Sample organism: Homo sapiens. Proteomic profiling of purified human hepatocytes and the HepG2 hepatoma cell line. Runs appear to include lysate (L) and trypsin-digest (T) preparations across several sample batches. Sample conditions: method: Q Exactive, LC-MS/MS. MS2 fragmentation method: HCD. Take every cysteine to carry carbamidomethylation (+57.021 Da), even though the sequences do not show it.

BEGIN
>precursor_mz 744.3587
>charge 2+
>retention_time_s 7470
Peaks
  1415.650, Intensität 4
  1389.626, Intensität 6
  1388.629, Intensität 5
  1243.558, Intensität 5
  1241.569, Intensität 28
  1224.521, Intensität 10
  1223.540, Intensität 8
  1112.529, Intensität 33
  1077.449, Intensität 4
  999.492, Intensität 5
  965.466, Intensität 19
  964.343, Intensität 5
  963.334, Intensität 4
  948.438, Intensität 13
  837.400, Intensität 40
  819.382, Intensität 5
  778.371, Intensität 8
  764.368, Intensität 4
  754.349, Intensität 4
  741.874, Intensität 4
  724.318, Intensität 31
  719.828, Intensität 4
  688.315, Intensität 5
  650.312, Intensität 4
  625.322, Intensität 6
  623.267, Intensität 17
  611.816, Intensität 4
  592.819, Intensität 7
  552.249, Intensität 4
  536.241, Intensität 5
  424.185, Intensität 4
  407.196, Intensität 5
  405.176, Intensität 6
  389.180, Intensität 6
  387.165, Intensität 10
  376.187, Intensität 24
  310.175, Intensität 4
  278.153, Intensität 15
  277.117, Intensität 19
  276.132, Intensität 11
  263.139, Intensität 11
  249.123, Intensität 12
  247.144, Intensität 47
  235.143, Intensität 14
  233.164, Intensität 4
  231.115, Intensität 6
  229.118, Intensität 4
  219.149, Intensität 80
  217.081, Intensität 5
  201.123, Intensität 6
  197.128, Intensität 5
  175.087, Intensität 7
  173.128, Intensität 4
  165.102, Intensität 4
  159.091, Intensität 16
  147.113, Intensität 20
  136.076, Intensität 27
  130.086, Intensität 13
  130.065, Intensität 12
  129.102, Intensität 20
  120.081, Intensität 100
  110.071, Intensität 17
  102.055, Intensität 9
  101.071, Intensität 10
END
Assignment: VFEFQLTSEEMK (confidence 99%)
Chemical formula: C67H102N14O22S
Theoretical neutral mass: 1486.7014 Da
Intensity explained: 71%
Bond coverage: 11 of 11
Precursor neutral mass: 1486.703 Da
Order taken from the database: none
Annotated peaks: 101.071 [Q immonium]; 102.055 [E immonium]; 120.081 [F immonium]; 129.102 [y1-18]; 130.086 [y1-17]; 147.113 [y1]; 217.081 [SE internal]; 219.149 [a2]; 247.144 [b2]; 249.123 [FE-28 internal]; 276.132 [FQ internal]; 277.117 [FE internal]; 278.153 [y2]; 376.187 [b3]; 387.165 [EFQ-18 internal]; 405.176 [EFQ internal]; 407.196 [y3]; 424.185 [FEF internal]; 536.241 [y4]; 552.249 [FEFQ internal]; 623.267 [y5]; 724.318 [y6]; 837.400 [y7]; 948.438 [y8-17]; 965.466 [y8]; 1112.529 [y9]; 1241.569 [y10]; 1388.629 [y11]; 1389.626 [y11 13C]